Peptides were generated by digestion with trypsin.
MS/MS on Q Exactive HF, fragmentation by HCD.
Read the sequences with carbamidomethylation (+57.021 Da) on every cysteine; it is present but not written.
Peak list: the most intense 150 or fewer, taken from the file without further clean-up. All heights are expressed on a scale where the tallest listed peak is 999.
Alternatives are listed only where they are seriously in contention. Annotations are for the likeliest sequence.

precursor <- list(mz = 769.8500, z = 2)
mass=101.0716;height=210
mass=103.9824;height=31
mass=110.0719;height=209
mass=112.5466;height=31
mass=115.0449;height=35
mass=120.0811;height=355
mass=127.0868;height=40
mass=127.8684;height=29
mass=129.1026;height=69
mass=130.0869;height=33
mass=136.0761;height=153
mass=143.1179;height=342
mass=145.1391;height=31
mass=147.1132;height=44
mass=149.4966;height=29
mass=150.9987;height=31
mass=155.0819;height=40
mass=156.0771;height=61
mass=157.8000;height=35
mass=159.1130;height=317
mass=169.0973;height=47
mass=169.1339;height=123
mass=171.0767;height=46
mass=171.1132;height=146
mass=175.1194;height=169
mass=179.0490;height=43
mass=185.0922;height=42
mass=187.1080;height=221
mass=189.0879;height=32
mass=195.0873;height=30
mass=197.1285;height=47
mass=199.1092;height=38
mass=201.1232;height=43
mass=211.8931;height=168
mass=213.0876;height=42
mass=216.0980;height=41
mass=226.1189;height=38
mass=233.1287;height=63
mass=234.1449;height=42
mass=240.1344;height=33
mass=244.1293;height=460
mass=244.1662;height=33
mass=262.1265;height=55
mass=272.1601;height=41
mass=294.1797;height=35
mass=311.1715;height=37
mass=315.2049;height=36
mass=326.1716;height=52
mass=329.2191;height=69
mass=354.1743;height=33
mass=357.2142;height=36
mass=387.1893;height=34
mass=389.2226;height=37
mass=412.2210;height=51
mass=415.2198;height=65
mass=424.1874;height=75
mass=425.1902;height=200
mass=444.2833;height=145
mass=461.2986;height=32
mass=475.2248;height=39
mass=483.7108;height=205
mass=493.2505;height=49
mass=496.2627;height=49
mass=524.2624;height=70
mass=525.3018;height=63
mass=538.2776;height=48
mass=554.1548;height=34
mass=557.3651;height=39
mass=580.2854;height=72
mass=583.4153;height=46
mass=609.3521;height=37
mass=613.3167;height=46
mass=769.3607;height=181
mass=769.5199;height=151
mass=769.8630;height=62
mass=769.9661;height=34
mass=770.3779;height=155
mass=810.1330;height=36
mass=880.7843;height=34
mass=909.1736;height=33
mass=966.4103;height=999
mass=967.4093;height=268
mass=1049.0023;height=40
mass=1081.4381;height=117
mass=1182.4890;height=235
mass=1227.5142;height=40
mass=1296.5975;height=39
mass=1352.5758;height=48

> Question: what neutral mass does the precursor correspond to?
Subtract 1.00728 from the m/z and multiply the result by 2: 1537.685 Da.

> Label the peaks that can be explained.
175.1194 y(1) +R, 493.2505 y(4) +GNF, 580.2854 y(5) +S, 966.4103 y(8) +PCE, 483.7108 y(8)^2, 1081.4381 y(9) +D, 1182.4890 y(10) +T, 187.1080 b(2) +SV, 244.1293 b(3) +G, 357.2142 b(4) +I, 169.0973 b(2)-H2O, 226.1189 b(3)-H2O, 159.1130 a(2), 329.2191 a(4), 143.1179 internal-GI-CO, 171.1132 internal-GI, 185.0922 internal-DP-CO, 213.0876 internal-DP, 272.1601 internal-GIT, 387.1893 internal-GITD, 120.0811 Imm-F, 967.4093 y(8) 13C

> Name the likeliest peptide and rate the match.
SVGITDPCESGNFR (firm, 99%)

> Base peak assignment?
m/z 966.4103 represents y(8), namely the last 8 residues (PCESGNFR), charge 1+.

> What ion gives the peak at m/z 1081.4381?
You are looking at y(9) at m/z 1081.4381, which corresponds to the last 9 residues (DPCESGNFR), charge 1+.

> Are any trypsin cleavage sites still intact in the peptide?
The peptide contains none.

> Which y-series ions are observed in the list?
y1, y4, y5, y8, y9 and y10.